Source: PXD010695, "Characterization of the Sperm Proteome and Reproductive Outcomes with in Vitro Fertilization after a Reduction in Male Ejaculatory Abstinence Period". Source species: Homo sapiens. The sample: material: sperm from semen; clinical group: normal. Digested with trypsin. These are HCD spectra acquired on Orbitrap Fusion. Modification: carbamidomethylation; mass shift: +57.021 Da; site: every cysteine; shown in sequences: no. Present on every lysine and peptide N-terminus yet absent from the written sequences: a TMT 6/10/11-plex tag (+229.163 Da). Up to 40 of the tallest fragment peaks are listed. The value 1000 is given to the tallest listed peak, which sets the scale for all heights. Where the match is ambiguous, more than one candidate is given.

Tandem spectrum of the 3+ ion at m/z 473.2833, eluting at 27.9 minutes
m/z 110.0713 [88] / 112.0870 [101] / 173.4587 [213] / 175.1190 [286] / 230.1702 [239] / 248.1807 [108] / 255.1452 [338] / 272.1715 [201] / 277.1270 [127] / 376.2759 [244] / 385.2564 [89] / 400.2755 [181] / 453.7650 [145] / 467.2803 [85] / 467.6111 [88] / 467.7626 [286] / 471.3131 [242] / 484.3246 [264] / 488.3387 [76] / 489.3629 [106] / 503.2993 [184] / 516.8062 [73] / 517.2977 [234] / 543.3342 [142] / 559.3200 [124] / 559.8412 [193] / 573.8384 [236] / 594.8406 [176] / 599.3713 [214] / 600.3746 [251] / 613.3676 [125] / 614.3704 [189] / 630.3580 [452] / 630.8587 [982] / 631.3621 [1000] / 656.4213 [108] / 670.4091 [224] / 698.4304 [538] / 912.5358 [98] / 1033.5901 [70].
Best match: AVAQALEVIPR with a sodium ion in place of a proton (+21.982 Da); the site is not settled
Match probability: 90%
Measured neutral mass: 1416.828 Da
What each peak is:
112.0870 → imm(R-NH3)
175.1190 → y(1)
230.1702 → cleaved tag
255.1452 → y(2)-NH3
272.1715 → y(2)
385.2564 → y(3)
400.2755 → b(2)
467.2803 → p-H2O+++
467.6111 → p-NH3+++
471.3131 → b(3)
484.3246 → y(4)
559.3200 → y(10)++
599.3713 → b(4)
670.4091 → b(5)
1033.5901 → b(8)